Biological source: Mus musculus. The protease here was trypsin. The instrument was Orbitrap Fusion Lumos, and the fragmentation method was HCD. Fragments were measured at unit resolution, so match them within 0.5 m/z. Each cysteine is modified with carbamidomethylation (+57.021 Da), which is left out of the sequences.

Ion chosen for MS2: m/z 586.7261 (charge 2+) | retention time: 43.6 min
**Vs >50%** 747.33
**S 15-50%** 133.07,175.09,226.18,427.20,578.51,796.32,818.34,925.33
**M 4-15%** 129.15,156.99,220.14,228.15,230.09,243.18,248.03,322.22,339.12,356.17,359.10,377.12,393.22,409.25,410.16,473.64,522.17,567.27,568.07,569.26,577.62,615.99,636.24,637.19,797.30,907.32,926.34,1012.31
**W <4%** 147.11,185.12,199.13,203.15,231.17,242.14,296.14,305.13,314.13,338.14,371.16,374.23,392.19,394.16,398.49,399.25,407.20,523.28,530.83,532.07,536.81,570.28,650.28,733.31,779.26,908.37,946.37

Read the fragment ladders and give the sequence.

The precursor is at m/z 586.7261, its charge is 2+, and its neutral mass is 1171.438 Da.

y ladder, read from the C-terminal end, beginning with water plus a proton (19.018):
y1 175.09: +156.07 = R
y2 322.22: +147.13 = F
y3 393.22: +71.00 = A
y4 522.17: +128.95 = E
y5 636.24: +114.07 = N
y6 796.32: +160.08 = C(+57.02)
y7 925.33: +129.01 = E
y8 1012.31: +86.98 = S
The last y ion falls 160.13 short of MH+, which corresponds to C(+57.02)

b series | from N-terminus | start H+ (1.007):
b2 248.03: +247.02 = a gap, perhaps C(+57.02) + S
b3 377.12: +129.09 = E

So the match is CSECNEAFR, and its mass works out to 1171.439 Da.

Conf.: 99%
Assignments:
133.07 a1+
156.99 y1-H2O+
175.09 y1+
220.14 a2+
230.09 b2-H2O+
248.03 b2+
305.13 y2-NH3+
322.22 y2+
359.10 b3-H2O+
377.12 b3+
393.22 y3+
394.16 y3+ isotope
522.17 y4+
523.28 y4+ isotope
577.62 p-H2O++
578.51 p-NH3++
636.24 y5+
637.19 y5+ isotope
779.26 y6-NH3+
796.32 y6+
797.30 y6+ isotope
907.32 y7-H2O+
925.33 y7+
926.34 y7+ isotope
1012.31 y8+